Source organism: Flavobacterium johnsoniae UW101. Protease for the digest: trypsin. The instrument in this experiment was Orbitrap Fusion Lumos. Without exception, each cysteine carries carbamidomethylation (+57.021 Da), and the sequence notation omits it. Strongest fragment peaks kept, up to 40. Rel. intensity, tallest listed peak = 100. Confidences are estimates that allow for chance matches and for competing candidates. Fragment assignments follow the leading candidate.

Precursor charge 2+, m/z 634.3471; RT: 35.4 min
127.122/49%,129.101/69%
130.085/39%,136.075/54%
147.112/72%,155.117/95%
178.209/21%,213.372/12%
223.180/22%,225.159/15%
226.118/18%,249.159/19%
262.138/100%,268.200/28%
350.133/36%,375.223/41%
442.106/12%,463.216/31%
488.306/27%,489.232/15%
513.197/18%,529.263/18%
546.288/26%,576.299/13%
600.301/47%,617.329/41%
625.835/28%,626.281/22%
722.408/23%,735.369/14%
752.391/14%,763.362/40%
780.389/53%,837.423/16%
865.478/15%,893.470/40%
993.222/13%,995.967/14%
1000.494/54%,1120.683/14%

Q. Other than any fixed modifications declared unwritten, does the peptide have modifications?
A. Yes - an acetaldehyde adduct on the N-terminus.

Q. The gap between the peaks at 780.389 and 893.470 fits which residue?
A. A gap of 113.081 fits leucine or isoleucine (L/I), residue mass 113.084.

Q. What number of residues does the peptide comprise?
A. Its length is 10 residues.

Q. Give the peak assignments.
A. 147.112 is y1 +K | 262.138 is y2 +D | 375.223 is y3 +L | 488.306 is y4 +L | 722.408 is y6 +AY | 837.423 is y7 +D | 1000.494 is y8 +Y | 155.117 is b1 +[Delta:H(2)C(2)]-K | 268.200 is b2 +L | 546.288 is b4 +YD | 617.329 is b5 +A | 780.389 is b6 +Y | 893.470 is b7 +L | 129.101 is y1-H2O | 130.085 is y1-NH3 | 529.263 is b4-NH3 | 600.301 is b5-NH3 | 763.362 is b6-NH3 | 127.122 is a1 | 752.391 is a6 | 865.478 is a7 | 625.835 is prec-NH3(2+) | 350.133 is internal-YDA | 463.216 is internal-LYDA | 513.197 is internal-YDAY | 136.075 is imm(Y)

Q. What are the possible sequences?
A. [Delta:H(2)C(2)]-KLYDAYLLDK
Confidence in the match: 0.85

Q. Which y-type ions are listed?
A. y1, y2, y3, y4, y6, y7 and y8.

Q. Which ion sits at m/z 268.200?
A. The peak at m/z 268.200 comes from b2, that is, the first 2 residues (KL), charge 1+.